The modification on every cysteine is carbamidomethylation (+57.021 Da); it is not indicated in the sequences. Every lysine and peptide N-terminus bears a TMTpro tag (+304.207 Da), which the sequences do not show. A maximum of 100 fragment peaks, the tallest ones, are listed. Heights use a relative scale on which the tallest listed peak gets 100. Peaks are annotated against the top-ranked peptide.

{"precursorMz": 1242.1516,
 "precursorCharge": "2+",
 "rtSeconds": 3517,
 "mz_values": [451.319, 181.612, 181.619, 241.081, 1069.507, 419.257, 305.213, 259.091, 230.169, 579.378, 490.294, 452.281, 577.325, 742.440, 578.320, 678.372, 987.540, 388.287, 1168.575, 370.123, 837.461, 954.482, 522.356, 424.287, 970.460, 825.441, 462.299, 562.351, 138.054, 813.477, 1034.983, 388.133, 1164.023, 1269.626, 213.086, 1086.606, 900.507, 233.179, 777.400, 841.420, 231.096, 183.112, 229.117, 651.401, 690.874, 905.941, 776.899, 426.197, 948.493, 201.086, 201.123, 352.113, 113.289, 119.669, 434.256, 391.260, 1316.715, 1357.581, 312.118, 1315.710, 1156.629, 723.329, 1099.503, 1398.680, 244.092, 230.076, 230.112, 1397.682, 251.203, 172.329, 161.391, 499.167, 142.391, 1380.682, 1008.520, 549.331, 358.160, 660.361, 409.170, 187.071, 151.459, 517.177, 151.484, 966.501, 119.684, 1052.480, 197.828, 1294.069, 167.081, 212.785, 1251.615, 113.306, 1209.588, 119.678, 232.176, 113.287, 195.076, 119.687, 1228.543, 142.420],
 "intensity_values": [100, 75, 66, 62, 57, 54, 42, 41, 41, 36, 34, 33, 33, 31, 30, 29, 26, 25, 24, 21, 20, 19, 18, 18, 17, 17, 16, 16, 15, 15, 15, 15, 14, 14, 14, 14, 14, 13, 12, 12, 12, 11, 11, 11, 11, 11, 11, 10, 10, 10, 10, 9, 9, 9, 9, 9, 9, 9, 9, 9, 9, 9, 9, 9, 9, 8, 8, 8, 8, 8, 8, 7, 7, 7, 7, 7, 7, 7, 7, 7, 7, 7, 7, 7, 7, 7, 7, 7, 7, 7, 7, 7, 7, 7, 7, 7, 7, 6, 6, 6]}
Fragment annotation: 451.319 y(1) | 579.378 y(2) | 742.440 y(3) | 813.477 y(4) | 900.507 y(5) | 987.540 y(6) | 1086.606 y(7) | 1315.710 y(9) | 419.257 b(1) | 490.294 b(2) | 577.325 b(3) | 678.372 b(4) | 825.441 b(5) | 954.482 b(6) | 1069.507 b(7) | 1168.575 b(8) | 1269.626 b(9) | 1397.682 b(10) | 562.351 y(2)-NH3 | 660.361 b(4)-H2O | 1052.480 b(7)-NH3 | 1251.615 b(9)-H2O | 391.260 a(1) | 462.299 a(2) | 549.331 a(3) | 409.170 int. SSAY | 305.213 whole tag | 1316.715 y(9) isotope | 1398.680 b(10) isotope
Top hit: NASTFEDVTQVSSAYQK
Confidence: 99%
Mods: only the fixed ones
Molecular formula: C96[13C]14H173N23[15N]4O37
Mass error: +2.0 ppm
Intensity explained: 40%
Bonds covered: 16 of 16
Protein match: Src substrate cortactin (CTTN, Q14247)
Position in protein: 320-336
Neutral mass: 2482.289 Da
Residues whose order the peaks leave open: none

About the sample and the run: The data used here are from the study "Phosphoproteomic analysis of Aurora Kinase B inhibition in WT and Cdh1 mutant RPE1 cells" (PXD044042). Taxon: Homo sapiens. Recorded for this sample: strain: RPE1; material: cells; tmt mix: wild type and Cdh1 mutant, barasertib and untreated. Protease for the digest: trypsin. Mass spectrometer: Orbitrap Eclipse. Fragmentation method: HCD.